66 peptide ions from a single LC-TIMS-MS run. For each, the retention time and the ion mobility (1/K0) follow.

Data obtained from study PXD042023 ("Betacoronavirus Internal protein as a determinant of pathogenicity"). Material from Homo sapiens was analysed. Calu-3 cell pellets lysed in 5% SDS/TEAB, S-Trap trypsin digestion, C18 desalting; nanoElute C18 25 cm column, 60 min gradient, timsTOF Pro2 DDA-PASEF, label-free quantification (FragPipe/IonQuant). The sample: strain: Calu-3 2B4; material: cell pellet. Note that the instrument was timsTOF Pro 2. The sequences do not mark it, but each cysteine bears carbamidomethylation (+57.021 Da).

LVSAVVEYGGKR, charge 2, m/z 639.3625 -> 1/K0 0.970, RT 21.2 min
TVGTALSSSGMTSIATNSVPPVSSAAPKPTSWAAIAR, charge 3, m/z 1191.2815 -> 1/K0 1.258, RT 44.4 min
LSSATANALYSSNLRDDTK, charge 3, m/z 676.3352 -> 1/K0 0.936, RT 27.7 min
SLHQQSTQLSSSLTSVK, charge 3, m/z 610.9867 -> 1/K0 0.893, RT 24.0 min
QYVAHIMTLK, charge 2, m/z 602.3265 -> 1/K0 0.930, RT 26.2 min
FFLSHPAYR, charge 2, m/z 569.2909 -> 1/K0 0.912, RT 26.0 min
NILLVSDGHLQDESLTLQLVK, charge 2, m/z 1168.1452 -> 1/K0 1.339, RT 47.0 min
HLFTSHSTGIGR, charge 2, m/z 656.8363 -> 1/K0 0.951, RT 14.6 min
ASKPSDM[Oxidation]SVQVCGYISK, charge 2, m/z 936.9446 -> 1/K0 1.117, RT 29.4 min
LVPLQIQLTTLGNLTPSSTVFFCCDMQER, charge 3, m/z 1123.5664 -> 1/K0 1.129, RT 55.6 min
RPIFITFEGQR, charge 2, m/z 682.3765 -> 1/K0 0.974, RT 32.5 min
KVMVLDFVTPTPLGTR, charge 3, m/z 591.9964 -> 1/K0 0.861, RT 44.1 min
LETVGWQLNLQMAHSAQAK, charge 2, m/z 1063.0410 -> 1/K0 1.279, RT 39.8 min
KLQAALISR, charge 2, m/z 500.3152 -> 1/K0 0.848, RT 18.0 min
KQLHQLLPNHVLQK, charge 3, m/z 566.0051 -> 1/K0 0.837, RT 19.6 min
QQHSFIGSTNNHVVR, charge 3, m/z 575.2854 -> 1/K0 0.866, RT 14.8 min
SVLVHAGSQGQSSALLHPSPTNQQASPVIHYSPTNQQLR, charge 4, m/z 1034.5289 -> 1/K0 1.081, RT 33.5 min
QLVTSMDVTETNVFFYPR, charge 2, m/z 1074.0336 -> 1/K0 1.212, RT 48.4 min
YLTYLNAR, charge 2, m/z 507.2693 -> 1/K0 0.867, RT 27.3 min
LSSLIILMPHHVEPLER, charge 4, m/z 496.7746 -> 1/K0 0.861, RT 41.0 min
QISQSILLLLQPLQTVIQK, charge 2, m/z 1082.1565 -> 1/K0 1.249, RT 57.6 min
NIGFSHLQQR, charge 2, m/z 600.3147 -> 1/K0 0.928, RT 19.0 min
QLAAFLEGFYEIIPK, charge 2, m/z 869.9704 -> 1/K0 1.100, RT 56.5 min
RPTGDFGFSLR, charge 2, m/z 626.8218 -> 1/K0 0.941, RT 30.4 min
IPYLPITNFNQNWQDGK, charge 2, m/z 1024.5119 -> 1/K0 1.227, RT 47.6 min
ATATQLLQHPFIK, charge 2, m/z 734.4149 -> 1/K0 1.047, RT 35.0 min
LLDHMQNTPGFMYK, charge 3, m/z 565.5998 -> 1/K0 0.820, RT 34.5 min
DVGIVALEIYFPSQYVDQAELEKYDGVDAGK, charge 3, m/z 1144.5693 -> 1/K0 1.178, RT 53.8 min
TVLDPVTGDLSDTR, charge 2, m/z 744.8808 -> 1/K0 1.014, RT 36.7 min
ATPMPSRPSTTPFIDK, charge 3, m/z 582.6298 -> 1/K0 0.823, RT 28.5 min
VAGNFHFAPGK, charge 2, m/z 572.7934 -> 1/K0 0.882, RT 21.1 min
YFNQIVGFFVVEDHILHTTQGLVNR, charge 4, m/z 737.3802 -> 1/K0 0.929, RT 53.8 min
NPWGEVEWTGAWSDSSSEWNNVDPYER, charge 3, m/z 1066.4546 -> 1/K0 1.063, RT 50.2 min
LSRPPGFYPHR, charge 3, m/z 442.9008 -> 1/K0 0.788, RT 18.2 min
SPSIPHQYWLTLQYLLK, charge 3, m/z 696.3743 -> 1/K0 0.880, RT 51.1 min
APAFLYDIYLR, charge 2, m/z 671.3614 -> 1/K0 1.003, RT 47.4 min
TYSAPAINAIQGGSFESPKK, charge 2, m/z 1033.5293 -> 1/K0 1.268, RT 33.3 min
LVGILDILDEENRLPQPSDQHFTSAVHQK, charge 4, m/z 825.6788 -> 1/K0 1.016, RT 45.4 min
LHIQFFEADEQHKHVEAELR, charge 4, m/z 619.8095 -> 1/K0 0.890, RT 31.1 min
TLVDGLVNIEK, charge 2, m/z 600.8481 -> 1/K0 0.951, RT 32.1 min
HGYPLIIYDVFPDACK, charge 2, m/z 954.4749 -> 1/K0 1.154, RT 47.6 min
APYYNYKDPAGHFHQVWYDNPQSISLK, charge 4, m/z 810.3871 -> 1/K0 0.979, RT 37.7 min
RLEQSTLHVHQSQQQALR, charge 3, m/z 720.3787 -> 1/K0 0.944, RT 14.6 min
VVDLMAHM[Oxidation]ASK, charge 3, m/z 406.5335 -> 1/K0 0.755, RT 17.8 min
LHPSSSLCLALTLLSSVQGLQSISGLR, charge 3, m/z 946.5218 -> 1/K0 1.027, RT 57.2 min
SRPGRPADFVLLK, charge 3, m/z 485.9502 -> 1/K0 0.825, RT 26.3 min
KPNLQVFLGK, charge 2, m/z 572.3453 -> 1/K0 0.909, RT 29.4 min
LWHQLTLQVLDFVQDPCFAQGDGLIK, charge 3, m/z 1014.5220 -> 1/K0 1.065, RT 54.0 min
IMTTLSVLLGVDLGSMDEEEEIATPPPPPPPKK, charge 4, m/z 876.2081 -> 1/K0 1.054, RT 53.5 min
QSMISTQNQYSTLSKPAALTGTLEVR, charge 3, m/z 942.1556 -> 1/K0 1.040, RT 39.8 min
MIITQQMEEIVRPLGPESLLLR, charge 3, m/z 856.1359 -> 1/K0 1.027, RT 52.1 min
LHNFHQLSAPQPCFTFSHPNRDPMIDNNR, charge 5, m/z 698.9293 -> 1/K0 0.949, RT 33.6 min
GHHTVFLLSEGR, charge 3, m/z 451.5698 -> 1/K0 0.763, RT 21.9 min
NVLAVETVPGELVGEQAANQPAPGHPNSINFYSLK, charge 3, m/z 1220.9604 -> 1/K0 1.195, RT 46.4 min
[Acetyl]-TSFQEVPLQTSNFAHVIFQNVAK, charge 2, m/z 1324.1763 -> 1/K0 1.358, RT 53.7 min
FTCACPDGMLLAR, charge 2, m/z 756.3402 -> 1/K0 1.022, RT 36.4 min
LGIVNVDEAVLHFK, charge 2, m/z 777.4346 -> 1/K0 1.110, RT 44.5 min
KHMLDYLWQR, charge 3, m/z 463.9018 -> 1/K0 0.767, RT 32.0 min
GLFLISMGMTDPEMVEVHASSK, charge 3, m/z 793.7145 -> 1/K0 0.999, RT 48.8 min
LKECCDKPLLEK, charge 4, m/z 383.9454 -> 1/K0 0.738, RT 14.3 min
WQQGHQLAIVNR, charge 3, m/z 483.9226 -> 1/K0 0.767, RT 22.6 min
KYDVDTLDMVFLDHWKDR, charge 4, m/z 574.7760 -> 1/K0 0.860, RT 44.0 min
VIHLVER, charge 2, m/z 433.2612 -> 1/K0 0.790, RT 15.2 min
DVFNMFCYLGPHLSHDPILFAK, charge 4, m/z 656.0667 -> 1/K0 0.903, RT 52.5 min
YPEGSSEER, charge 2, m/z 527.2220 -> 1/K0 0.816, RT 9.3 min
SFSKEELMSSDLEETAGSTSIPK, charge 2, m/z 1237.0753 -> 1/K0 1.266, RT 37.3 min